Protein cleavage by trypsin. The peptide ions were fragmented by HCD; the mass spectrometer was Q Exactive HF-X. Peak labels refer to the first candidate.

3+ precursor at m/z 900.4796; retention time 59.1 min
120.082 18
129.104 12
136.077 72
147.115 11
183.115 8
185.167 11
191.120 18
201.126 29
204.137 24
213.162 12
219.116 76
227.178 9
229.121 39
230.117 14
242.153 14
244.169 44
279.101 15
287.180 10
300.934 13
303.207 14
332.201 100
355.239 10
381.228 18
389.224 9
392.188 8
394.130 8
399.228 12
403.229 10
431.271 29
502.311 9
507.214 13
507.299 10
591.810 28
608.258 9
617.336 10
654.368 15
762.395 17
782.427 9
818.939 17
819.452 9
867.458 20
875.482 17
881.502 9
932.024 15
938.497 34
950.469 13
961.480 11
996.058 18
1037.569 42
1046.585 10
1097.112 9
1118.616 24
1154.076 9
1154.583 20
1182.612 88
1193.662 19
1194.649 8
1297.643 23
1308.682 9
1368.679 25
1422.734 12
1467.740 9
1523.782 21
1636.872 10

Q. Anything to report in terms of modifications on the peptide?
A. No, there is none to report.

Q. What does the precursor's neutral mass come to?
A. First m/z − 1.00728, then × 3: 2698.417 Da.

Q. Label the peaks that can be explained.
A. 147.12 = y1 +K, 244.17 = y2 +P, 381.23 = y3 +H, 191.12 = y3²⁺, 867.46 = y7, 938.50 = y8 +A, 1037.57 = y9 +V, 1193.66 = y11 +GV, 1308.68 = y12 +D, 1422.73 = y13 +N, 1523.78 = y14 +T, 762.40 = y14²⁺, 1636.87 = y15 +L, 818.94 = y15²⁺, 875.48 = y16²⁺ +L, 932.02 = y17²⁺ +L, 996.06 = y19²⁺ +GA, 1046.59 = y20²⁺ +T, 1097.11 = y21²⁺ +T, 229.12 = b2 +LD, 392.19 = b3 +Y, 507.21 = b4 +D, 608.26 = b5 +T, 129.10 = y1-H2O, 201.13 = a2, 227.18 = int LL, 230.12 = int TGA, 242.15 = int QL, 279.10 = int DY, 355.24 = int GALL, 394.13 = int DYD, 136.08 = immonium Y

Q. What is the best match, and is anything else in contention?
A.
1) LDYDTTGALLLTNDGVVANQLMHPK | fairly high
Likely also present: AFIVADPGM[Oxidation]VQFGFVGK (2+), giving 204.14 = y2, 219.12 = b2, 303.21 = y3, 332.20 = b3, 431.27 = b4, 502.31 = b5, 507.30 = y5, 617.34 = b6, 654.37 = y6, 782.43 = y7, 881.50 = y8, 1182.61 = y11, 1297.64 = y12, 1368.68 = y13, 1467.74 = y14